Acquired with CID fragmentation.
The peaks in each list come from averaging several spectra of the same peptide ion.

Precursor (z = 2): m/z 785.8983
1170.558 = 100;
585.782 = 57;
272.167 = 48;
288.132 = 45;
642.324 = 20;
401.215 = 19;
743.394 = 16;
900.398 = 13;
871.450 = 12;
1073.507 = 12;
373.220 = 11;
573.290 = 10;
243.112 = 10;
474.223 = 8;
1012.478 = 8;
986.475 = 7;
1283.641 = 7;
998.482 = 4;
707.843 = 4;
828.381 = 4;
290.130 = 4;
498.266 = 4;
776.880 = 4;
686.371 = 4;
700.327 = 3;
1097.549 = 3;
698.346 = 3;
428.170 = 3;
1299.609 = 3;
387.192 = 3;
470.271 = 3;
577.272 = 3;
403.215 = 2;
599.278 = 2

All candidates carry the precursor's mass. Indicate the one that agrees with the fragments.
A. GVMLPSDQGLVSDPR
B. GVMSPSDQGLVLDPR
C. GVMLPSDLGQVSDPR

Option A: GVMLPSDQGLVSDPR. Series b and y, matched ions: 22 for A, 7 for B and 19 for C.

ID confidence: 99%
Explained peaks: 272.167 [y(2)] | 288.132 [b(3)] | 373.220 [a(4)] | 387.192 [y(3)] | 401.215 [b(4)] | 428.170 [internal PSDQ] | 470.271 [a(5)] | 474.223 [y(4)] | 498.266 [b(5)] | 573.290 [y(5)] | 577.272 [y(11)-NH3++] | 585.782 [y(11)++] | 642.324 [y(12)++] | 686.371 [y(6)] | 700.327 [b(7)] | 707.843 [y(13)++] | 743.394 [y(7)] | 776.880 [parent-H2O++] | 828.381 [b(8)] | 871.450 [y(8)] | 986.475 [y(9)] | 998.482 [b(10)] | 1073.507 [y(10)] | 1097.549 [b(11)] | 1170.558 [y(11)] | 1283.641 [y(12)] | 1299.609 [b(13)]